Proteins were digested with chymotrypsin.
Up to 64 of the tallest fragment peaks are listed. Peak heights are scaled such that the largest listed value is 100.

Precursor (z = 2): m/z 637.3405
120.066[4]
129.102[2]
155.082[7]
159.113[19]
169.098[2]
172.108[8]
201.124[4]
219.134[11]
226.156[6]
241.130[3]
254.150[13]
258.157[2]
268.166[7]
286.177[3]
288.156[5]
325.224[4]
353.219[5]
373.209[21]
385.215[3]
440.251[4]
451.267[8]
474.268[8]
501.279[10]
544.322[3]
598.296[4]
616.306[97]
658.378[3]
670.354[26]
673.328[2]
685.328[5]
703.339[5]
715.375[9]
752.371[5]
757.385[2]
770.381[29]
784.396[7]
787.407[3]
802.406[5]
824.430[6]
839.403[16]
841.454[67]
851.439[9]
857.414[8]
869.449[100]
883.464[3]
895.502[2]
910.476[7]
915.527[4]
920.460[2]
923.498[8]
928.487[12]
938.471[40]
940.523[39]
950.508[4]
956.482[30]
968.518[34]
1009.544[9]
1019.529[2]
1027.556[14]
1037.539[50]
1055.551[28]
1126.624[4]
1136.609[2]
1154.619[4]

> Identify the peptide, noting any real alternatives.
TRKDDPGVVSVT, 99%

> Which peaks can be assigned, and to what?
y1 at 120.07, int PG at 155.08, y2-H2O at 201.12, y2 at 219.13, b2-NH3 at 241.13, int PGV at 254.15, b2 at 258.16, int VVS-H2O at 268.17, int VVS at 286.18, y3-H2O at 288.16, int PGVV at 353.22, int PGVVS at 440.25, b4 at 501.28, b5-H2O at 598.30, b5 at 616.31, y7 at 658.38, b7-H2O at 752.37, b7 at 770.38, a8 at 841.45, b8-H2O at 851.44, b8 at 869.45, a9 at 940.52, b9-H2O at 950.51, b9 at 968.52, a10 at 1027.56, b10-H2O at 1037.54, b10 at 1055.55, a11 at 1126.62, b11-H2O at 1136.61, b11 at 1154.62

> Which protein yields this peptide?
Transaldolase (tald-1, Q966C7), residues 196 to 207.

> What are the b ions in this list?
b2, b4, b5, b7, b8, b9, b10 and b11.

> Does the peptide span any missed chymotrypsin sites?
Zero.